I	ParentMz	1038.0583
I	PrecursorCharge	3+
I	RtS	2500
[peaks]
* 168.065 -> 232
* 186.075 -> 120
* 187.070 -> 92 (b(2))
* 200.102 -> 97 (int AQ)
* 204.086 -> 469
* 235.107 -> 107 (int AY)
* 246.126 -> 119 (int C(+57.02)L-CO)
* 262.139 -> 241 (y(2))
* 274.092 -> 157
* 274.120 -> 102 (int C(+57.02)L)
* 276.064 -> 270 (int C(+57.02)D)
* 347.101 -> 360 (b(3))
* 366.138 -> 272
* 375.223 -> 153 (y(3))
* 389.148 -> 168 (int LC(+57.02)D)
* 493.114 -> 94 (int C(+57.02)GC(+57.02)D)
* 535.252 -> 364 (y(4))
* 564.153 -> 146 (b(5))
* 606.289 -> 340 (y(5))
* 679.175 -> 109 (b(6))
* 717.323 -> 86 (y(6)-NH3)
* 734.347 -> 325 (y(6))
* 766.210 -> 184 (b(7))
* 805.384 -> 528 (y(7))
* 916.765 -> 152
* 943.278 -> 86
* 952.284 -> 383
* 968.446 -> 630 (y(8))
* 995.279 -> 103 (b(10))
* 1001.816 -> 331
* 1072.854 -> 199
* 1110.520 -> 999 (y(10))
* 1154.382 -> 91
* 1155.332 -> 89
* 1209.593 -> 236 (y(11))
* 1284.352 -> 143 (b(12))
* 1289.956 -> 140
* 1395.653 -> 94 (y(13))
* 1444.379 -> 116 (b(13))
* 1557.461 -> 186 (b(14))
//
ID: DAC(+57.02)GC(+57.02)DSGGDC(+57.02)EC(+57.02)LC(+57.02)DAVAAYAQAC(+57.02)LDK, confident, 99%
Modified residues: carbamidomethylation on C3, carbamidomethylation on C5, carbamidomethylation on C11, carbamidomethylation on C13, carbamidomethylation on C15 and carbamidomethylation on C25
Molecular formula: C119H186N36O50S6
Calculated mass: 3111.1443 Da
Error: +2.8 ppm
Explained intensity: 70%
Bond coverage: 19 of 27
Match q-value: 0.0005

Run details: Digested with trypsin. The method of fragmentation was HCD.